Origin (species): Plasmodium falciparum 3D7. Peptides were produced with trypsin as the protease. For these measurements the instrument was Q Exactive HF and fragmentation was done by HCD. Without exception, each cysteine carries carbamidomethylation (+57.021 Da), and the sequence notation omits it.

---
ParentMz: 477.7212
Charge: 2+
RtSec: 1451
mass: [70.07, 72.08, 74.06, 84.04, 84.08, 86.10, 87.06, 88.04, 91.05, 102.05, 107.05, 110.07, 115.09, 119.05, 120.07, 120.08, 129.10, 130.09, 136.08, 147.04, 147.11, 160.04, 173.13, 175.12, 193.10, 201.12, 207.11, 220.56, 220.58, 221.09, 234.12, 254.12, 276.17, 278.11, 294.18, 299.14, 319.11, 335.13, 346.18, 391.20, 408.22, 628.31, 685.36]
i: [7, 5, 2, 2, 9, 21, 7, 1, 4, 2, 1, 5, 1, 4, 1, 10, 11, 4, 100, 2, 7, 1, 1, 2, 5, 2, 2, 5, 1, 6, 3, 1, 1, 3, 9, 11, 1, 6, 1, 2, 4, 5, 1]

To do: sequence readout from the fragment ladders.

Charge 2+ and m/z 477.7212 put the neutral mass of the precursor at 953.428 Da.

Beginning at water plus a proton (19.018), read the y ions from the C-terminus:
y1 147.11: +128.09 = K
y2 294.18: +147.07 = F
y3 408.22: +114.04 = N
y5 628.31: +220.09 = a gap consistent with G + Y
Taking the last y ion from MH+ leaves 326.13 = perhaps Y + Y

Partial sequence: [326.13 Da][220.09 Da]NFK.

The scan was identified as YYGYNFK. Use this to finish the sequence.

Gap 326.13 -> YY (326.127)
Gap 220.09 -> GY (220.085)
The peptide's calculated mass is 953.428 Da.

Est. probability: 98%
Marked peaks:
84.08 → imm. K-NH3
87.06 → imm. N
120.08 → imm. F
129.10 → y1-H2O
130.09 → y1-NH3
136.08 → imm. Y
147.11 → y1
193.10 → internal YG-CO
221.09 → internal YG
276.17 → y2-H2O
278.11 → internal YN
294.18 → y2
299.14 → a2
335.13 → internal GYN
391.20 → y3-NH3
408.22 → y3
628.31 → y5